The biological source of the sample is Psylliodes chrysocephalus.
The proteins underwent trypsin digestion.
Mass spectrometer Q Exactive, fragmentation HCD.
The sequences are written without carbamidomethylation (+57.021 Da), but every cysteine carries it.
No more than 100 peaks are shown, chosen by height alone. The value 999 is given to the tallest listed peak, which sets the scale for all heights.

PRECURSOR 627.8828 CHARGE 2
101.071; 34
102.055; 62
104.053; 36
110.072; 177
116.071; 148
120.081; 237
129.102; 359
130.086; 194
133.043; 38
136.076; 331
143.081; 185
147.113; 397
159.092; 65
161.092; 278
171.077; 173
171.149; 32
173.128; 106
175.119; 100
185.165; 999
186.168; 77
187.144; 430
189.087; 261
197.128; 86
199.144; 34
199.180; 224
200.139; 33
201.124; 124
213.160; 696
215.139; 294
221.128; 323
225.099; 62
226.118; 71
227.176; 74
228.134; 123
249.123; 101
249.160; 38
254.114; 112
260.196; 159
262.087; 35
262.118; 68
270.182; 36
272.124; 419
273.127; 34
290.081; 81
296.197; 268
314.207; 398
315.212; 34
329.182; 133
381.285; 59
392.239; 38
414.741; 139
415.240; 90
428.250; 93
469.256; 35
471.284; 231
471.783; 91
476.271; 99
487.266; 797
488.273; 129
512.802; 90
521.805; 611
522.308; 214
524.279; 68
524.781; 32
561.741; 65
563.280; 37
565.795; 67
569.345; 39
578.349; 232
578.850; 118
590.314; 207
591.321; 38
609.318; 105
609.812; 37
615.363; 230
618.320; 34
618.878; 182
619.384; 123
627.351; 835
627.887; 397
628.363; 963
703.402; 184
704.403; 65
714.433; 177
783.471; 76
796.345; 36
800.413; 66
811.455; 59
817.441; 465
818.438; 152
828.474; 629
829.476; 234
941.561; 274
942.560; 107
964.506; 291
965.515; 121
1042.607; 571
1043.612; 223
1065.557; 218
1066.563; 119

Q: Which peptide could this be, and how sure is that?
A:
#1 VLTINVKPGWK - 0.99

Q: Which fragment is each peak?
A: [(129.10, "y1-H2O"), (130.09, "y1-NH3"), (147.11, "y1"), (159.09, "imm W"), (185.17, "a2"), (186.17, "a2 isotope"), (187.14, "internal LT-CO"), (197.13, "internal LT-H2O"), (200.14, "internal IN-CO"), (213.16, "b2"), (215.14, "internal LT"), (228.13, "internal IN"), (296.20, "b3-H2O"), (314.21, "b3"), (315.21, "b3 isotope"), (329.18, "internal TIN"), (414.74, "y7++"), (415.24, "y7++ isotope"), (428.25, "internal TINV"), (469.26, "y4-H2O"), (471.28, "y8++"), (471.78, "y8++ isotope"), (487.27, "y4"), (488.27, "y4 isotope"), (512.80, "y9-H2O++"), (521.81, "y9++"), (522.31, "y9++ isotope"), (569.35, "y10-H2O++"), (578.35, "y10++"), (578.85, "y10++ isotope"), (615.36, "y5"), (618.88, "precursor-H2O++"), (619.38, "precursor-H2O++ isotope"), (627.89, "precursor++"), (714.43, "y6"), (811.46, "y7-NH3"), (828.47, "y7"), (829.48, "y7 isotope"), (941.56, "y8"), (942.56, "y8 isotope"), (1042.61, "y9"), (1043.61, "y9 isotope")]

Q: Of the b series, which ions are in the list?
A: b2 and b3.

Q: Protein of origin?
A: J domain-containing protein (PSYICH_LOCUS4410, A0A9P0CR77), residues 216 to 226.